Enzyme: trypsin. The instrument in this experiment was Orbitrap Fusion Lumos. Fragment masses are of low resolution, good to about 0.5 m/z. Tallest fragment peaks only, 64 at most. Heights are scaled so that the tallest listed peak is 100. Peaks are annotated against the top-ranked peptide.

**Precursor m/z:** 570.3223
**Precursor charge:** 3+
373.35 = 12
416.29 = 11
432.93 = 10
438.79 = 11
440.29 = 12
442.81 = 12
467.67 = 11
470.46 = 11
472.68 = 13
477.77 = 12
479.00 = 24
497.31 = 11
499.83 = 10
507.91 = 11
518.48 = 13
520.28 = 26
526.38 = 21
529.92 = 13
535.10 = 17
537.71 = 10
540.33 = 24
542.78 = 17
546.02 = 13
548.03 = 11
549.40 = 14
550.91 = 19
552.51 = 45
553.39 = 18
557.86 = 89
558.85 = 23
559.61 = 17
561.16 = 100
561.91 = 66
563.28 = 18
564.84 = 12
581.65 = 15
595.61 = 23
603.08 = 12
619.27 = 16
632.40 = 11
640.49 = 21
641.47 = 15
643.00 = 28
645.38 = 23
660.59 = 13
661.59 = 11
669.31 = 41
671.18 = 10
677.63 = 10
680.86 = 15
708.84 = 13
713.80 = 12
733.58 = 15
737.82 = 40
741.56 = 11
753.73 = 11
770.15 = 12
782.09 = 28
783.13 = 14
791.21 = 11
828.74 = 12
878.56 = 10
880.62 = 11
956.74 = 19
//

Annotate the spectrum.
373.35 y3 +PEK; 520.28 y4 +F; 440.29 b4; 640.49 b6 +SL; 595.61 b11++; 669.31 b12++ +F; 782.09 b14++ +PE; 479.00 y8++ or b13+++

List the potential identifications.
#1 RGIISLLGQNHFPEK - fairly high, 85%
#2 something unlisted - very low, 15%